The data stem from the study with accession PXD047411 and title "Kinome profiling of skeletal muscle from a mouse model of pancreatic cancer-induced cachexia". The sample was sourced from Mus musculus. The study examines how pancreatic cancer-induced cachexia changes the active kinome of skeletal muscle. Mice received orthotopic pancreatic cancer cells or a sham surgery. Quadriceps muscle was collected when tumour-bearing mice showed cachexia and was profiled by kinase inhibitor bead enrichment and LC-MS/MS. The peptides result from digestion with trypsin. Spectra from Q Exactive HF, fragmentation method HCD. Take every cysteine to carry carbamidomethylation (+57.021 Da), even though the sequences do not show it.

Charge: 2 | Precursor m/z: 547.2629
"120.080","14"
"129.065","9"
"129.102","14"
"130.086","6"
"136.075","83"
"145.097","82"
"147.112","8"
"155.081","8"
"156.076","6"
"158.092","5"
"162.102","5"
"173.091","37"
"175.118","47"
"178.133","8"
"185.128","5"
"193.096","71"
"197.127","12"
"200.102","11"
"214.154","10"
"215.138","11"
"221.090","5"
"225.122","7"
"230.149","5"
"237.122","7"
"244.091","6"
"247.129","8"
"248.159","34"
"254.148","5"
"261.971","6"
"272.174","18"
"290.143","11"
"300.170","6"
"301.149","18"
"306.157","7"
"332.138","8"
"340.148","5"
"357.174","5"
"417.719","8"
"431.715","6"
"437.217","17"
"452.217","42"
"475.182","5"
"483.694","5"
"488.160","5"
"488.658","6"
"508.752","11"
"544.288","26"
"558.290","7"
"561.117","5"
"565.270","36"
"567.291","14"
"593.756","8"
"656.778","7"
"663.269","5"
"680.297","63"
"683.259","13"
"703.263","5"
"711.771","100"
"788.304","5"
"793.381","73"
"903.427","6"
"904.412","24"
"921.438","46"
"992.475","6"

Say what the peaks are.
a2 (145.097); y6 (793.381); y5 (680.297); y1 (175.118); y7 (921.438); y7-H2O++ (452.217); b2 (173.091); y4 (565.270); y7-NH3 (904.412); b3 (301.149); y3 (437.217); imm. F (120.080); internal-AQ (200.102); y2 (290.143); b2-H2O (155.081); y5-NH3++ (332.138); y7-H2O (903.427); y8 (992.475); internal-DQ (244.091); y1-NH3 (158.092); y5-NH3 (663.269); internal-QLD (357.174)

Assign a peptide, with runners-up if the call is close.
TAQLDQFDR
Confidence: 99%

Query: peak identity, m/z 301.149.
m/z 301.149 is b3: the first 3 residues (TAQ), charge 1+.

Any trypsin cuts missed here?
None.

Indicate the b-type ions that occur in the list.
b2 and b3.

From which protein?
cAMP-dependent protein kinase catalytic subunit alpha (Prkaca, P05132), residues 38 to 46.